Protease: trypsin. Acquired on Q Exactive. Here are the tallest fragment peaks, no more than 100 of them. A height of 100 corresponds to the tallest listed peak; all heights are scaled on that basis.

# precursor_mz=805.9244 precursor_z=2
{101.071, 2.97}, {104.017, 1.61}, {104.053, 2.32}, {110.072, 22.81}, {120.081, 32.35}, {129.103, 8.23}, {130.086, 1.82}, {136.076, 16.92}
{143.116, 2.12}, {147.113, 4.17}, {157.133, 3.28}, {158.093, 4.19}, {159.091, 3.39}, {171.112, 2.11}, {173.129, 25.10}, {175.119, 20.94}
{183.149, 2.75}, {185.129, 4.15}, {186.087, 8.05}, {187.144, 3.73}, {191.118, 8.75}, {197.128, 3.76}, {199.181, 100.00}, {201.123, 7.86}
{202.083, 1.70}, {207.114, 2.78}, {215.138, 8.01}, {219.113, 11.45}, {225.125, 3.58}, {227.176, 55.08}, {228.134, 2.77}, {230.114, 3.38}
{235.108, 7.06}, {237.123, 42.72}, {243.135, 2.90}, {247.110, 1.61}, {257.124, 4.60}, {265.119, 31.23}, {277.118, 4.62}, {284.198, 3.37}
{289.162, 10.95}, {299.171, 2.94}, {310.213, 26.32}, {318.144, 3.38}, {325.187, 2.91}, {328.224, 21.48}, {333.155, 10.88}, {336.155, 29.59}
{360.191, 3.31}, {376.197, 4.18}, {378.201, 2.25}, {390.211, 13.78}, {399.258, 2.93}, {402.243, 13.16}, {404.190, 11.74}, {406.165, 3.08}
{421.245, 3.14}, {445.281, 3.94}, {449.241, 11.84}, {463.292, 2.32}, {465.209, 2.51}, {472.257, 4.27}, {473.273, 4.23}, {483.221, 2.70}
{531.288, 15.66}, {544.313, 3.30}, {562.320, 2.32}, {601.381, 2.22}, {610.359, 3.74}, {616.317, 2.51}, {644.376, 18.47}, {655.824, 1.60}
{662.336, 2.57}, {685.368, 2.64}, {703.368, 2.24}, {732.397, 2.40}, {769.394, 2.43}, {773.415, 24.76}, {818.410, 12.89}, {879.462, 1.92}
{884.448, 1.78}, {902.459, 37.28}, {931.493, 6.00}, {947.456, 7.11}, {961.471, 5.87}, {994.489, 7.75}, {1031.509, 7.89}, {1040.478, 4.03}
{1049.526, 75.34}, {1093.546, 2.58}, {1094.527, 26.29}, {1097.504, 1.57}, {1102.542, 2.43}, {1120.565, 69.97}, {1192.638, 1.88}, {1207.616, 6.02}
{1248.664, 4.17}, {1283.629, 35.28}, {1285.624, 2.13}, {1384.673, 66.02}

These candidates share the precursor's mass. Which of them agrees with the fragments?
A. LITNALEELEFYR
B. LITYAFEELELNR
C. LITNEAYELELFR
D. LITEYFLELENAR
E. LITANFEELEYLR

Best fit: B

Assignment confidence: near certain, 99%
Marked peaks:
120.081 → immonium F
136.076 → immonium Y
158.093 → y1-NH3
175.119 → y1
187.144 → int(IT-CO)
191.118 → int(AF-CO)
197.128 → int(IT-H2O)
199.181 → a2
207.114 → int(YA-CO)
215.138 → int(IT)
219.113 → int(AF)
225.125 → int(EL-H2O)
227.176 → b2
228.134 → int(LN)
235.108 → int(YA)
237.123 → int(TY-CO)
243.135 → int(EL)
247.110 → int(TY-H2O)
265.119 → int(TY)
277.118 → int(FE)
289.162 → y2
310.213 → b3-H2O
318.144 → int(TYA-H2O)
328.224 → b3
336.155 → int(TYA)
360.191 → int(ITY-H2O)
378.201 → int(ITY)
402.243 → y3
449.241 → int(ITYA)
473.273 → b4-H2O
483.221 → int(TYAF)
531.288 → y4
544.313 → b5-H2O
562.320 → b5
644.376 → y5
773.415 → y6
884.448 → y7-H2O
902.459 → y7
1031.509 → y8-H2O
1049.526 → y8
1120.565 → y9
1283.629 → y10
1384.673 → y11